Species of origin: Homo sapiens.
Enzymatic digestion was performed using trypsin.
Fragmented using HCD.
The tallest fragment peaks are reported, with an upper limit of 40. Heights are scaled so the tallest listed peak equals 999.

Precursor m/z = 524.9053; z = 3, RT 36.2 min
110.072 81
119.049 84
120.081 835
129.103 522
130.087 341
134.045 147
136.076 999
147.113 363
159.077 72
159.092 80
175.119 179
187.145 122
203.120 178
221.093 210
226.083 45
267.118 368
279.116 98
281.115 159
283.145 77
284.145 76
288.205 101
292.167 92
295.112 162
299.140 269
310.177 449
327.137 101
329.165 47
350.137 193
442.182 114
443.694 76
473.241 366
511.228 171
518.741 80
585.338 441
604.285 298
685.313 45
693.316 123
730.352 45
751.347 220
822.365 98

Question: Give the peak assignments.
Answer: {"y1 +K": 147.11, "y2 +Y": 310.18, "y3 +Y": 473.24, "y4 +M": 604.29, "y5 +F": 751.35, "b2 +M(ox)F": 295.11, "b5 +RQN": 693.32, "b6 +E": 822.37, "y1-H2O": 129.10, "y1-NH3": 130.09, "y2-H2O": 292.17, "a2": 267.12, "internal-FM": 279.12, "internal-YY-CO": 299.14, "internal-YY": 327.14, "internal-FMY": 442.18, "immonium F": 120.08, "immonium Y": 136.08}

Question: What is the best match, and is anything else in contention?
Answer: {"M(ox)FRQNEFMYYK": "99%"}

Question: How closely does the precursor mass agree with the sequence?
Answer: A theoretical m/z of 524.9040 puts the error at +2.5 ppm.

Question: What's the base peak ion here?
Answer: The peak at m/z 136.076 is the ion immonium Y, which here means the immonium ion of tyrosine.